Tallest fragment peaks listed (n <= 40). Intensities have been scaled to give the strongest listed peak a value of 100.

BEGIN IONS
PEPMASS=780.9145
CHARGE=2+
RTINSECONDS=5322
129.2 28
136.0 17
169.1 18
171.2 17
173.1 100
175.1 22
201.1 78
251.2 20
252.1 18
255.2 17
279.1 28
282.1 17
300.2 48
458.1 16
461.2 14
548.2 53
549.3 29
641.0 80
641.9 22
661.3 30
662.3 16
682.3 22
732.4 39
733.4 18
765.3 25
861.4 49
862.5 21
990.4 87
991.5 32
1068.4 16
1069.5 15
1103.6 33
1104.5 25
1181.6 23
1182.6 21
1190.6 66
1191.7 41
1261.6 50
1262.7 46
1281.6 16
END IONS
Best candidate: SLVASLEEALSNTAR (confidence 0.99)
Chemical formula: C65H113N19O25
Monoisotopic mass: 1559.8155 Da
Precursor error: -0.7 ppm
Share of listed intensity explained: 69%
Neutral mass: 1559.814 Da
Order taken from the database: S1-L2, N12-A14
Peaks accounted for: 173.1 -> a2 | 175.1 -> y1 | 201.1 -> b2 | 282.1 -> b3-H2O | 300.2 -> b3 | 458.1 -> b5 | 461.2 -> y4 | 548.2 -> y5 | 661.3 -> y6 | 662.3 -> y6+i | 682.3 -> b7-H2O | 732.4 -> y7 | 733.4 -> y7+i | 861.4 -> y8 | 862.5 -> y8+i | 990.4 -> y9 | 991.5 -> y9+i | 1103.6 -> y10 | 1104.5 -> y10+i | 1190.6 -> y11 | 1191.7 -> y11+i | 1261.6 -> y12 | 1262.7 -> y12+i

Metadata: This sample is of Xenopus laevis origin. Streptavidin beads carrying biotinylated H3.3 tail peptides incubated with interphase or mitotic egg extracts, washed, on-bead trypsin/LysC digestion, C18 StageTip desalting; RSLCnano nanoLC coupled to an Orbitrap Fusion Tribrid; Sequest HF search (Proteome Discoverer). Sample details: material: egg extract; extract: biotinylated H3.3 N-terminal tail peptide pull-down, streptavidin beads. Proteolytic enzyme: trypsin. Fragmentation by HCD. Fragment tolerance: 0.5 m/z.